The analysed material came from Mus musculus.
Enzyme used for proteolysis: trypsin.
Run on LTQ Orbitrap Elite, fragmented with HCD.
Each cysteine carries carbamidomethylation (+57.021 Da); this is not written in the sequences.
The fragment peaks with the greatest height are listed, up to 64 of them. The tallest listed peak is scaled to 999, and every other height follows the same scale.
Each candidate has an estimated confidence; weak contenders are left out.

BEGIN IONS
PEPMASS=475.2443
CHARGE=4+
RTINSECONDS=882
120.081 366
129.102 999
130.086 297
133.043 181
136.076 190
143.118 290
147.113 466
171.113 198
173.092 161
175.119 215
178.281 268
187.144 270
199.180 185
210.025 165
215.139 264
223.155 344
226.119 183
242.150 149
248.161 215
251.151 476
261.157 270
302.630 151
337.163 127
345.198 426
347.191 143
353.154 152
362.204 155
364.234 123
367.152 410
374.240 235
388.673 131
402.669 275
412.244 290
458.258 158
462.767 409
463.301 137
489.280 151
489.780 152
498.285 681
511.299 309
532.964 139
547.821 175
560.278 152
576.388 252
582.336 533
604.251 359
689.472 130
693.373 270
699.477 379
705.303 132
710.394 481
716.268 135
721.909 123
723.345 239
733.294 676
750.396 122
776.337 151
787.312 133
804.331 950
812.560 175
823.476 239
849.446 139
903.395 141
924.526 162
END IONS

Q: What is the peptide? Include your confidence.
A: CSRAEEAVATLQAHQVK
Estimated confidence: 99%

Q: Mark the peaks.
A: y1-H2O (129.102); b7 (804.331); y9++ (498.285); b6 (733.294); y5 (582.336); y6 (710.394); y1 (147.113); b6++ (367.152); y8++ (462.767); b5 (604.251); y4 (511.299); y1-NH3 (130.086); y7++ (412.244); AV-CO internal (143.118); b7++ (402.669); y6-NH3 (693.373); TL-CO internal (187.144); TL internal (215.139); y7 (823.476); y3 (374.240); AV internal (171.113); a1 (133.043); y10++ (547.821); y8 (924.526); AT internal (173.092); y9-H2O++ 13C (489.780); y9-H2O++ (489.280); b5++ (302.630); a7 (776.337); LQ internal (242.150); y6-NH3++ (347.191); b8 (903.395); b6-NH3 (716.268); b7-NH3 (787.312); a6 (705.303); QAH internal (337.163)
Probable second peptide in the scan: HLIVLINK (2+), giving b2 (251.151); y2 (261.157); b3 (364.234); b4 (463.301); b5 (576.388); b6 (689.472); y6 (699.477); y7 (812.560)